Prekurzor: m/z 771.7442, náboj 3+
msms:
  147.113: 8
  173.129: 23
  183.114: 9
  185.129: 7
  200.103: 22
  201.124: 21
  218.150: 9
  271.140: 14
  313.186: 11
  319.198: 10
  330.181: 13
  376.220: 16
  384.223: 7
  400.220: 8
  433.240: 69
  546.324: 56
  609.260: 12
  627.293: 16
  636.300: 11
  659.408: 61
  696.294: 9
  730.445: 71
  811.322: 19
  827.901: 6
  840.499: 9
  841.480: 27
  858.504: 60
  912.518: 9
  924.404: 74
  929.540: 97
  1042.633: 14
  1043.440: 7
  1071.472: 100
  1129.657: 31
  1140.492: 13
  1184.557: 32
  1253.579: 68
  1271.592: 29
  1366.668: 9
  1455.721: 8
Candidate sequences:
1. DGADIHSDLFISIAQAILGGTAK, probability 99%
Calculated mass: 2312.2012 Da | Mass error: +4.1 ppm | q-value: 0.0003 | Observed mass: 2312.211 Da
Peak annotations: y1 (147.113), internal IA (185.129), internal AQ (200.103), y2-NH3 (201.124), y2 (218.150), internal AQA (271.140), internal IAQ (313.186), y3 (319.198), y4 (376.220), internal IAQA (384.223), internal SIAQ (400.220), y5 (433.240), y6 (546.324), b6 (609.260), b12-H2O++ (627.293), b12++ (636.300), y7 (659.408), b7 (696.294), y8 (730.445), b8 (811.322), b16++ (827.901), y9-H2O (840.499), y9-NH3 (841.480), y9 (858.504), y10-NH3 (912.518), b9 (924.404), y10 (929.540), y11 (1042.633), b10 (1071.472), y12 (1129.657), b11 (1184.557), b12-H2O (1253.579), b12 (1271.592), b13-H2O (1366.668), b14 (1455.721)

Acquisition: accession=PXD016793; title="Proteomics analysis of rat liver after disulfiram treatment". The specimen is from Rattus norvegicus. Conditions of this sample: strain: Sprague-Dawley; material: liver; treatment: none (standard diet alone); dose: 0 mg/kg body weight; medium: standard diet; time: 12 weeks. The sample was digested using trypsin. Fragmentation: HCD; instrument: Q Exactive.